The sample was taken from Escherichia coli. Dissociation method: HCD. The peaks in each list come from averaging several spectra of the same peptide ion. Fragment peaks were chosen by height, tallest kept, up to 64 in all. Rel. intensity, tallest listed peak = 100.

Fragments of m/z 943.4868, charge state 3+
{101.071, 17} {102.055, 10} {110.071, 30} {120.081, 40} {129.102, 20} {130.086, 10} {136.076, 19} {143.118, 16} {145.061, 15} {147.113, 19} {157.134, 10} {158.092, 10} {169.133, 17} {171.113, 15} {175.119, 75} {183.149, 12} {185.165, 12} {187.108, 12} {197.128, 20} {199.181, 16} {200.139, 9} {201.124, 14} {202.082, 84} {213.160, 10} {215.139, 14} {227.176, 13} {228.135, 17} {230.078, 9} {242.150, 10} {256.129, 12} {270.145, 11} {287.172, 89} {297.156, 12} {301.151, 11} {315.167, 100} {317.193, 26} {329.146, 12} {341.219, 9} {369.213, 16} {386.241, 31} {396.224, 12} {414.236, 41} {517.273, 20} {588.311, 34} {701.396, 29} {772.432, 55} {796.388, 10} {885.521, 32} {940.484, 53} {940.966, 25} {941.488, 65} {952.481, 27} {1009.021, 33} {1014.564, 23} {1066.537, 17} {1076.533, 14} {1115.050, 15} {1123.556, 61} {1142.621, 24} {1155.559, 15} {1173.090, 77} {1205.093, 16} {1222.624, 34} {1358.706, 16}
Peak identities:
y1 +R 175.119
y3 +AA 317.193
y5 +AE 517.273
y6 +A 588.311
y7 +L 701.396
y8 +A 772.432
y9 +I 885.521
y10 +E 1014.564
y11 +Q 1142.621
b2 +SG 145.061
b3 +G 202.082
b4 +L 315.167
b5 +V 414.236
y1-NH3 158.092
b4-H2O 297.156
b5-H2O 396.224
a4 287.172
a5 386.241
int GGL 228.135
int VND 329.146
int QLV 341.219
immonium Q 101.071
immonium E 102.055
Match: SGGLVVNDIAQLVGM[+15.9949]SEQEIALAAEAAR
Probability: 99%
Mods: oxidation on M15; Elemental formula: C119H202N34O43S; Calculated monoisotopic mass: 2827.4386 Da; Share of listed intensity explained: 47%; Bonds covered: 13 of 27